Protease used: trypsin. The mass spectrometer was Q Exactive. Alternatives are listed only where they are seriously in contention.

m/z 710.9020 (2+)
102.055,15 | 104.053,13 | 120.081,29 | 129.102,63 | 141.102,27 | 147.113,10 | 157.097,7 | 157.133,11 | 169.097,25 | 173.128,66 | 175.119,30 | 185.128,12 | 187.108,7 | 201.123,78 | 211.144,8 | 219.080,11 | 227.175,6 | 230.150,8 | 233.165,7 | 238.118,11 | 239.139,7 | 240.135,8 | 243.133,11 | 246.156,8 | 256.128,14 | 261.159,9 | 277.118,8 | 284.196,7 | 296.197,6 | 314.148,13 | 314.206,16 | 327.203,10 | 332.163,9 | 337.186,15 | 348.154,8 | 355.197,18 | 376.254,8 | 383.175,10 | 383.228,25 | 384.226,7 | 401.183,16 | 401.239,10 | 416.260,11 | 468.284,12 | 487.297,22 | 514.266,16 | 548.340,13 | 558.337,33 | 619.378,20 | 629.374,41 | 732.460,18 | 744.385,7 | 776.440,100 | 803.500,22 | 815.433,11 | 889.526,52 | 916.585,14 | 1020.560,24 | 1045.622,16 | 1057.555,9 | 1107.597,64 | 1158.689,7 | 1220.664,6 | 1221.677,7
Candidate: SLISMIFAAAAVAR
Estimated confidence: confident
PTMs: none
Formula: C64H109N17O17S
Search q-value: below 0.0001
Observed mass: 1419.789 Da
Ions assigned:
immonium M 104.053
immonium F 120.081
a2 173.128
y1 175.119
b2 201.123
int. SM 219.080
int. LI 227.175
int. IF-CO 233.165
y2 246.156
int. IF 261.159
b3-H2O 296.197
b3 314.206
int. ISM 332.163
b4-H2O 383.228
b4 401.239
y4 416.260
y5 487.297
b5-H2O 514.266
y6 558.337
y7 629.374
y8 776.440
y9 889.526
y10 1020.560
y11 1107.597
y12 1220.664
y12 13C 1221.677